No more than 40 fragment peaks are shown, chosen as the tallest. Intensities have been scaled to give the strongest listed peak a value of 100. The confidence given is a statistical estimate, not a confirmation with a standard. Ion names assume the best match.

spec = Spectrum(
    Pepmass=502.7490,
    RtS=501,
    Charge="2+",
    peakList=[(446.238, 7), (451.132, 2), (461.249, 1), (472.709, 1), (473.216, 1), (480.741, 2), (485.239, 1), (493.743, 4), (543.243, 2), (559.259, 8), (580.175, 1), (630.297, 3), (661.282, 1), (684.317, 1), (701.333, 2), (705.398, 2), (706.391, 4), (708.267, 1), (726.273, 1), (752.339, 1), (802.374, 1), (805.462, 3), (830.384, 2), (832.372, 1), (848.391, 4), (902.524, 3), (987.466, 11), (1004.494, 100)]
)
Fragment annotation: 446.238 [y4], 848.391 [y7 +TWD], 559.259 [b4], 630.297 [b5 +A], 701.333 [b6 +A], 830.384 [b7 +E], 543.243 [y5-H2O], 684.317 [b6-NH3], 493.743 [parent-H2O++], 1004.494 [parent]
Candidate: RTWDAAER - 99%
PTMs: none
Monoisotopic mass: 1003.4835 Da
Error: -0.1 ppm
Explained intensity: 77%
Bonds covered: 5 of 7
Protein match: Versican core protein (VCAN, P13611)

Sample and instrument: Sample: Homo sapiens. Cleaved with trypsin. Source instrument: maXis.